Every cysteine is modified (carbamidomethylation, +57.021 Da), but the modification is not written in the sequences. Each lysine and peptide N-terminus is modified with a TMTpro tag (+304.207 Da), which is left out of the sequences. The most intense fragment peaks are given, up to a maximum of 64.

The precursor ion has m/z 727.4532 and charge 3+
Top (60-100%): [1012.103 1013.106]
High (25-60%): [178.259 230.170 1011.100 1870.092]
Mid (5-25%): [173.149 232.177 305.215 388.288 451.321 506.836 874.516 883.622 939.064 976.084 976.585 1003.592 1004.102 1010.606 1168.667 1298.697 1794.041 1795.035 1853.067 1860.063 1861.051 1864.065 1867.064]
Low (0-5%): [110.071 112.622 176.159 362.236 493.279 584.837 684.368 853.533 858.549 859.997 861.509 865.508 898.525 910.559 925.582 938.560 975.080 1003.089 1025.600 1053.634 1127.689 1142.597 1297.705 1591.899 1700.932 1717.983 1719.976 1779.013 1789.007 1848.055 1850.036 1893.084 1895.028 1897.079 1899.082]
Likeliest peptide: GMKQDEKK, fairly confident, 90%
Modifications: only the fixed ones; Formula: C71[13C]28H170N16[15N]8O26S; Calculated mass: 2179.3141 Da; Mass error: +10.8 ppm; Explained intensity: 16%; Bonds covered: 7 of 7; Species: Mus musculus; Neutral mass: 2179.338 Da; Order not shown by the fragments: none
Ions assigned:
305.215  tag ion
362.236  b1
451.321  y1
493.279  b2
506.836  y3^2+
584.837  b5^2+
865.508  b7^2+
883.622  y2
925.582  b3
1053.634  b4
1127.689  y4
1168.667  b5
1297.705  b6
1298.697  b6 13C

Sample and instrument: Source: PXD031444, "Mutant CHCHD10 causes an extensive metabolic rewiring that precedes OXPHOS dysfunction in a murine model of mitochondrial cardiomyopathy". The biological source of the sample is Mus musculus. Sample details: material: heart. Protease used: trypsin. Mass spectrometer Orbitrap Fusion Lumos, fragmentation HCD.